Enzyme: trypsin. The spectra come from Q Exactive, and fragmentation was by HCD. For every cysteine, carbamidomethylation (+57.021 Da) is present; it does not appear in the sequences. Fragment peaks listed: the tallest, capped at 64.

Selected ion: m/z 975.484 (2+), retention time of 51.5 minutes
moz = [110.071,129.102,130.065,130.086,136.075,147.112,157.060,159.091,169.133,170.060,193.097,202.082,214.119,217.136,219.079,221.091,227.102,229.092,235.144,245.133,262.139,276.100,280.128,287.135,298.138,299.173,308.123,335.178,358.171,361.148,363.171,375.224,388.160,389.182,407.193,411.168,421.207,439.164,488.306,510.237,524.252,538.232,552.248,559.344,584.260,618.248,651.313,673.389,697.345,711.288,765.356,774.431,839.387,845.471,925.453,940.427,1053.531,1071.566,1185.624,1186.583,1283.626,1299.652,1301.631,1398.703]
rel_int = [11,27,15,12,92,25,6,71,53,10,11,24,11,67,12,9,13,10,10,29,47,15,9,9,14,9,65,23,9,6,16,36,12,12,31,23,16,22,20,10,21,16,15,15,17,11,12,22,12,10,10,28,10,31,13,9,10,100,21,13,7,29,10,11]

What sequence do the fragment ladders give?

The precursor is at m/z 975.484, its charge is 2+, and its neutral mass is 1948.953 Da.

With water plus a proton (19.018) as the starting point, the y ladder from the C-terminus reads:
y1 147.112: +128.094 = K
y2 262.139: +115.027 = D
y3 375.224: +113.085 = L/I
y4 488.306: +113.082 = L/I
y5 559.344: +71.038 = A
y6 673.389: +114.045 = N
y7 774.431: +101.042 = T
y8 845.471: +71.040 = A
y10 1071.566: +226.095 = a gap, perhaps E + P
y11 1185.624: +114.058 = N
y12 1299.652: +114.028 = N
y13 1398.703: +99.051 = V
Delta mass, final y ion to intact peptide (MH+): 551.26 = an unread stretch

b series read N-terminus first; origin at a proton (1.007):
b2 245.133: +244.126 = a gap, perhaps F + P, or L/I + M
b4 389.182: +144.049 = a gap, perhaps G + S
b5 552.248: +163.066 = Y
b6 651.313: +99.065 = V
b7 765.356: +114.043 = N

From these steps alone: {244.126}{144.049}YVNN{226.095}ATNALLDK. Leu and Ile weigh the same, so both are written L.

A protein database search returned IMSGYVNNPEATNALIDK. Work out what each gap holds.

244.126: IM, 244.125 by calculation
144.049: SG, 144.053 by calculation
226.095: PE, 226.095 by calculation
Total: 1948.956 Da calculated, 1948.953 Da from the precursor.

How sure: very strong
Peaks accounted for:
ion	m/z
y(1)+	147.112
y(2)+	262.139
y(3)+	375.224
y(4)+	488.306
y(5)+	559.344
y(6)+	673.389
y(7)+	774.431
y(8)+	845.471
y(10)+	1071.566
y(11)+	1185.624
y(12)+	1299.652
y(13)+	1398.703
b(2)+	245.133
b(4)+	389.182
b(5)+	552.248
b(6)+	651.313
b(7)+	765.356
y(1)-H2O+	129.102
y(1)-NH3+	130.086
a(2)+	217.136
a(5)+	524.252
int. GY-CO	193.097
int. VN	214.119
int. MS	219.079
int. GY	221.091
int. PE	227.102
int. NN	229.092
int. MSG	276.100
int. PEA-H2O	280.128
int. ATN	287.135
int. PEA	298.138
int. NAL	299.173
int. SGY	308.123
int. ATNA	358.171
int. SGYV	407.193
int. MSGY	439.164
Y immonium	136.075